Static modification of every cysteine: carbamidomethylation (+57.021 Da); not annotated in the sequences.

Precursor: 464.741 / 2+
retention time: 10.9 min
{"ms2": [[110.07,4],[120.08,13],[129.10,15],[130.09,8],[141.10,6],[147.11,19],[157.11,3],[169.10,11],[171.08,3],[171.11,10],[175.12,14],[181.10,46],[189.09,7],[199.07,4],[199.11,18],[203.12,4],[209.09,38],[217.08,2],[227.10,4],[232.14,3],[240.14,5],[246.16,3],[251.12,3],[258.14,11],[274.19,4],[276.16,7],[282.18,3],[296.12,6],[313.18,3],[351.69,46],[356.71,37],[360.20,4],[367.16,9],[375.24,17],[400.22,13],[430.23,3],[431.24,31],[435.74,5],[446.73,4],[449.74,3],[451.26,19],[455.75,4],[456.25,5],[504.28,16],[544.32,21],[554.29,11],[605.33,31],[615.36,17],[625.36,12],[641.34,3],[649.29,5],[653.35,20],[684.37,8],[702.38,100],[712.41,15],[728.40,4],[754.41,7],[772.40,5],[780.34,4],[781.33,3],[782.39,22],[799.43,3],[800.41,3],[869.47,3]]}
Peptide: EPPTETVR (confidence 99%)
Explained intensity: 40% | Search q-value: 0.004 | Protein match: Alpha-2-macroglobulin (A2M, Q7SIH1) | Residues: 727-734 | Taxon: Bos taurus | Measured neutral mass: 927.467 Da | Cleavage: one end was not made by the enzyme | Order taken from the database: none
Peak labels: 157.11 is y1-18; 175.12 is y1; 199.11 is a2; 209.09 is b2-18; 227.10 is b2; 274.19 is y2; 351.69 is y6^2; 375.24 is y3; 400.22 is y7^2; 504.28 is y4; 605.33 is y5; 684.37 is y6-18; 702.38 is y6; 799.43 is y7

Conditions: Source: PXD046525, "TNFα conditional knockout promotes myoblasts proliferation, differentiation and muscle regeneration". The sample comes from Mus musculus. Enzymatic digestion was performed using trypsin. Mass spectrometer Orbitrap Exploris 480, fragmentation HCD.